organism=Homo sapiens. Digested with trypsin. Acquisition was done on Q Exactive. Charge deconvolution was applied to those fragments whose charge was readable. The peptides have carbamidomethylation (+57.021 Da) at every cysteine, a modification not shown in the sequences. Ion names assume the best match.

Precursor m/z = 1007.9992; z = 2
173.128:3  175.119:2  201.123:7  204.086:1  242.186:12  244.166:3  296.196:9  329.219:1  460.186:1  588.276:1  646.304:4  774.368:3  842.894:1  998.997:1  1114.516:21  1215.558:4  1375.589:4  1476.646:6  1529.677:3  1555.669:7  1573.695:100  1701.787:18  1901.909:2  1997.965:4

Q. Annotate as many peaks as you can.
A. y1 at 175.12, y5 at 646.30, y6 at 774.37, y9 at 1114.52, y10 at 1215.56, y11 at 1375.59, y12 at 1476.65, y13 at 1573.70, y14 at 1701.79, y16 at 1901.91, b2 at 201.12, y13-H2O at 1555.67, y14-NH3²⁺ at 842.89, b3-H2O at 296.20, a2 at 173.13, precursor-H2O²⁺ at 999.00, int. IK at 242.19, int. SIK at 329.22, int. PTCT at 460.19

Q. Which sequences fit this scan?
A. ISIKPTCTPGWQGWNNR
Certainty: high
Could also be: nothing close

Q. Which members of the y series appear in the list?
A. y1, y5, y6, y9, y10, y11, y12, y13, y14 and y16.